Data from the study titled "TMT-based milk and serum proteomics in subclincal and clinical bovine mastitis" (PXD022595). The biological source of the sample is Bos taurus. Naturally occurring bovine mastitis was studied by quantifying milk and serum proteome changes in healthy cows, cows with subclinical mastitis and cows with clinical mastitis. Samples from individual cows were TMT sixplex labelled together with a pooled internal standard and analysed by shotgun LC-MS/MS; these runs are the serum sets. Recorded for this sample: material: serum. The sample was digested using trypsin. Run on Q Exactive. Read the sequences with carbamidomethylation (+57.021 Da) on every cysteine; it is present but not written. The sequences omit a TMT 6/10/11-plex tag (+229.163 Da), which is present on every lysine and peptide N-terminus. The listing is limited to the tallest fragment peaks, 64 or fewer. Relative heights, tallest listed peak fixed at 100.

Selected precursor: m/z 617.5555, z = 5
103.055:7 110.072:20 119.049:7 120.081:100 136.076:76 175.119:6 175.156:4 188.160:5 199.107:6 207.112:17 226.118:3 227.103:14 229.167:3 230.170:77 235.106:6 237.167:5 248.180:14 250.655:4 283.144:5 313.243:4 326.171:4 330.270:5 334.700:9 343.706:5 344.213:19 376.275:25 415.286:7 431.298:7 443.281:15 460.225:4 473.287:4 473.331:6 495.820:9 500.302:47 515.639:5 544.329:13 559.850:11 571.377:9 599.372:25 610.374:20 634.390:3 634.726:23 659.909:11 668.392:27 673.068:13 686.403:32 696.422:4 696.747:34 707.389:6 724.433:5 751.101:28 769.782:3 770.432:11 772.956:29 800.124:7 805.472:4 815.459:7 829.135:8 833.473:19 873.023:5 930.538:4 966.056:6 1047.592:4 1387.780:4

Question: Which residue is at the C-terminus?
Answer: K, that is, lysine.

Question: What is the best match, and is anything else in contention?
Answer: NVGVSFYADKPEVTQEQKK
Confidence: very strong, 99%

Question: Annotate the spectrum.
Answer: imm F 120.081; imm Y 136.076; int. PE-CO 199.107; int. SF-CO 207.112; int. PE 227.103; cleaved tag 230.170; int. SF 235.106; int. PEV 326.171; b1 344.213; y1 376.275; a2 415.286; y3(2+) 431.298; b2 443.281; y4(2+) 495.820; b3 500.302; y9(3+) 515.639; int. ADK 544.329; y5(2+) 559.850; a4 571.377; b4 599.372; y6(2+) 610.374; y10(3+) 634.726; y7(2+) 659.909; b5-H2O 668.392; y11(3+) 673.068; b5 686.403; y12(3+) 696.747; int. YADK 707.389; y8(2+) 724.433; y13(3+) 751.101; b10(2+) 770.432; y9(2+) 772.956; y14(3+) 800.124; a6 805.472; b6-H2O 815.459; y15(3+) 829.135; b6 833.473

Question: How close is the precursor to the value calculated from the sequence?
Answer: The mass error is -2.0 ppm, as the calculated m/z is 617.5568.